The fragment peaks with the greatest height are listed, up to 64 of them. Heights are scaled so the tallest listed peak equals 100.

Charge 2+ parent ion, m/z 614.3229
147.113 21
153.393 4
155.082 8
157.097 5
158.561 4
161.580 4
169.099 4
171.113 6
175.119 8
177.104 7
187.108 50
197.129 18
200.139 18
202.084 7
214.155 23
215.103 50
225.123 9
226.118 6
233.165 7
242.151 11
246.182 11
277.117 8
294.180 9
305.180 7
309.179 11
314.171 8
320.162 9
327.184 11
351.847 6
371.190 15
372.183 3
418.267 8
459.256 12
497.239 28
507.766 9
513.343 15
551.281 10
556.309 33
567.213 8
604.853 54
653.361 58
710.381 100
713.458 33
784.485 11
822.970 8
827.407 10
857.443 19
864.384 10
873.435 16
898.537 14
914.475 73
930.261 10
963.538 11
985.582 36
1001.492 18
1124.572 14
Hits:
  DVVGFGPPPQSK (99%)
Mods: none
Precursor error: +1.4 ppm
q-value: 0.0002
Precursor neutral mass: 1226.631 Da
Residues whose order the peaks leave open: D1-V2, P9-S11
Annotated peaks: {"y1": 147.11, "y4": 459.26, "y5": 556.31, "y6": 653.36, "y6++": 327.18, "y7": 710.38, "y8": 857.44, "y9": 914.48, "b2": 215.10, "b3": 314.17, "b4": 371.19, "a2": 187.11, "internal-GP": 155.08, "internal-VG": 157.10, "internal-PQ": 226.12}
Probably co-isolated: NLQYYEISAK, 2+, precursor 614.81. Ions: y3 305.18, y4 418.27, y7 873.44, y8 1001.49

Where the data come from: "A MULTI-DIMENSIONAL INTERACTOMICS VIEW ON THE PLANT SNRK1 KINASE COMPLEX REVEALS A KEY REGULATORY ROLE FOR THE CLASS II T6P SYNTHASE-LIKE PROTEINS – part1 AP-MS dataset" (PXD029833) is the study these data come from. The sample originates from Arabidopsis thaliana. Enzymatic digestion was performed using trypsin.